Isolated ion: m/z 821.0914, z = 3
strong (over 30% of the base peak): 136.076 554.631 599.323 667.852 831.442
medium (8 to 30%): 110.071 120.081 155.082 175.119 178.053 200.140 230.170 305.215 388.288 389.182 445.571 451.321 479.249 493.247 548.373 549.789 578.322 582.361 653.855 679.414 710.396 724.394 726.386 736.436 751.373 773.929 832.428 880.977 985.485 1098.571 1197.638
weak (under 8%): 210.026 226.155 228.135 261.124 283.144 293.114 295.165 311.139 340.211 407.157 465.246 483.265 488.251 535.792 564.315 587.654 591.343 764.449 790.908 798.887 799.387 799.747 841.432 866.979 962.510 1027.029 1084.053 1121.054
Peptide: [+304.2071]-ASQC[+57.0215]PHIVHIVDVYENLY
Estimated confidence: 99%
Calculated mass: 2460.2432 Da
Mass error: +3.7 ppm
Intensity explained: 54%
Backbone bonds with an ion: 13 of 17
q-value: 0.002
Observed mass: 2460.252 Da
Cleavage: one end was not made by the enzyme
Order not fixed by the main ion series: A1-Q3, P5-H6, L17-Y18
Fragment assignments:
- 295.165: y2
- 591.343: b3
- 751.373: b4
- 985.485: b6
- 493.247: b6²⁺
- 1098.571: b7
- 549.789: b7²⁺
- 1197.638: b8
- 599.323: b8²⁺
- 667.852: b9²⁺
- 724.394: b10²⁺
- 773.929: b11²⁺
- 831.442: b12²⁺
- 880.977: b13²⁺
- 962.510: b14²⁺
- 1027.029: b15²⁺
- 1084.053: b16²⁺
- 200.140: int(NL-CO)
- 228.135: int(NL)
- 293.114: int(YE)
- 407.157: int(YEN)
- 465.246: int(HIVD)
- 110.071: H immonium
- 136.076: Y immonium
- 305.215: whole tag

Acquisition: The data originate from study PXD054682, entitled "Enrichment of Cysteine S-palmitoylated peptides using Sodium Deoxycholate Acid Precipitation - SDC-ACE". Species in the dataset: Acyrthosiphon pisum and Mus musculus. The proteins had been digested by trypsin. Peptides were fragmented with HCD.